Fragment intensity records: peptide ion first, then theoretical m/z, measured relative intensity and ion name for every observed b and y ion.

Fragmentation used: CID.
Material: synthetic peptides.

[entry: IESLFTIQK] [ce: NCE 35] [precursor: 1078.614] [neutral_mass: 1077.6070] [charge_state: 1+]
# MZ|Int.|Ion
330.166|100|b3
388.255|190|y3
443.250|120|b4
489.303|500|y4
590.318|60|b5
636.372|470|y5
691.366|280|b6
749.456|260|y6
804.450|200|b7
836.488|999|y7
932.509|130|b8
965.530|70|y8
END

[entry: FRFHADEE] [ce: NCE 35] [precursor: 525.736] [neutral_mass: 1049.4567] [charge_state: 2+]
# MZ|Int.|Ion
277.103|70|y2
294.656|60|b4^2
304.177|80|b2
330.174|50|b5^2
374.151|30|y6^2
387.688|589|b6^2
392.130|60|y3
451.245|140|b3
452.201|999|y7^2
463.167|80|y4
588.304|340|b4
600.226|50|y5
659.341|290|b5
747.294|80|y6
774.368|280|b6
903.396|60|y7
END

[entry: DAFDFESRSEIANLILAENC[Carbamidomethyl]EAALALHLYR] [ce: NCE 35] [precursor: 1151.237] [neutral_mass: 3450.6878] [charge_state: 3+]
# MZ|Int.|Ion
338.182|34|y2
443.269|22|y7^2
449.167|34|b4
451.266|202|y3
478.787|34|y8^2
484.709|22|b8^2
514.306|56|y9^2
528.225|56|b9^2
578.827|34|y10^2
588.325|584|y4
592.746|56|b10^2
596.235|45|b5
649.288|157|b11^2
658.843|112|y11^2
684.807|191|b12^2
701.409|573|y5
715.864|90|y12^2
725.278|56|b6
741.828|225|b13^2
772.446|876|y6
780.385|101|y13^2
798.370|999|b14^2
812.310|34|b7
815.904|146|y14^2
854.912|258|b15^2
872.446|281|y15^2
885.531|606|y7
911.455|67|b16^2
928.988|112|y16^2
946.973|79|b17^2
956.568|494|y8
968.411|168|b8
985.530|56|y17^2
1011.494|90|b18^2
1027.605|573|y9
1042.552|79|y18^2
1055.443|123|b9
1068.516|101|b19^2
1078.070|236|y19^2
1134.612|225|y20^2
1156.647|180|y10
1184.485|303|b10
1199.133|79|y21^2
1242.649|79|y22^2
1248.571|90|b22^2
1284.090|112|b23^2
1297.570|494|b11
1316.678|404|y11
1320.700|45|y23^2
1340.632|180|b24^2
1364.216|157|y24^2
1368.607|415|b12
1376.150|135|b25^2
1428.737|79|y25^2
1430.721|517|y12
1432.692|191|b26^2
1482.650|326|b13
1501.222|180|b27^2
1502.271|123|y26^2
1557.764|281|b28^2
1559.763|483|y13
1595.734|370|b14
1630.801|606|y14
1633.319|67|y28^2
1639.295|281|b29^2
1668.838|22|y29^2
1708.818|517|b15
1743.885|415|y15
1821.902|292|b16
1856.969|67|y16
1892.939|191|b17
1970.053|22|y17
END

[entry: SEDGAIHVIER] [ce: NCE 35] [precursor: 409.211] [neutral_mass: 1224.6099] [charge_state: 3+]
# MZ|Int.|Ion
217.082|140|b2
327.190|10|y5^2
332.109|20|b3
383.732|20|y6^2
447.761|140|y8^2
505.275|999|y9^2
516.314|10|y4
569.796|20|y10^2
653.373|10|y5
END

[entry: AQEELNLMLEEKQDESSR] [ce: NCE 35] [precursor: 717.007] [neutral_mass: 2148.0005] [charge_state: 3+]
# MZ|Int.|Ion
329.146|10|b3
478.226|10|y4
554.249|20|y9^2
610.791|20|y10^2
676.312|20|y11^2
732.854|10|y12^2
789.875|90|y13^2
846.417|110|y14^2
910.938|190|y15^2
975.460|999|y16^2
END

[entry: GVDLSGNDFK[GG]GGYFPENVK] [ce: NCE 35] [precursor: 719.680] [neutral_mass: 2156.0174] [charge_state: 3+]
# MZ|Int.|Ion
272.124|120|b3
293.663|20|y5^2
360.224|30|y3
367.198|60|y6^2
385.208|80|b4
448.729|30|y7^2
472.240|140|b5
477.240|20|y8^2
489.267|40|y4
505.751|50|y9^2
529.262|20|b6
574.273|140|b10^2
586.320|729|y5
602.783|70|b11^2
626.820|200|y10^2
631.294|70|b12^2
643.305|40|b7
700.354|190|y11^2
733.388|450|y6
758.332|130|b8
786.360|170|b14^2
814.889|70|y13^2
834.886|40|b15^2
843.400|999|y14^2
886.916|719|y15^2
896.451|110|y7
899.408|20|b16^2
905.400|100|b9
943.458|200|y16^2
953.473|130|y8
956.429|50|b17^2
1000.971|460|y17^2
1005.963|50|b18^2
1010.494|330|y9
1147.538|50|b10
1261.581|20|b12
1424.644|20|b13
END

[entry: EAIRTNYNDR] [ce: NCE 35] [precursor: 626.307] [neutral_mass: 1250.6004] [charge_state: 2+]
# MZ|Int.|Ion
175.119|20|y1
201.087|30|b2
290.146|30|y2
341.151|10|y5^2
404.189|70|y3
469.726|30|y7^2
470.272|140|b4
526.268|50|y8^2
539.252|20|b9^2
561.786|999|y9^2
567.252|100|y4
571.320|30|b5
681.295|200|y5
685.363|80|b6
782.343|470|y6
848.426|90|b7
962.469|90|b8
1077.496|909|b9
END

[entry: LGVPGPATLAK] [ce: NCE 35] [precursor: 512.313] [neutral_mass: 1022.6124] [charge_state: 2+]
# MZ|Int.|Ion
171.113|30|b2
270.181|210|b3
367.234|10|b4
377.727|979|y8^2
424.255|10|b5
427.261|150|y9^2
503.319|120|y5
600.372|30|y6
657.393|30|y7
754.446|999|y8
END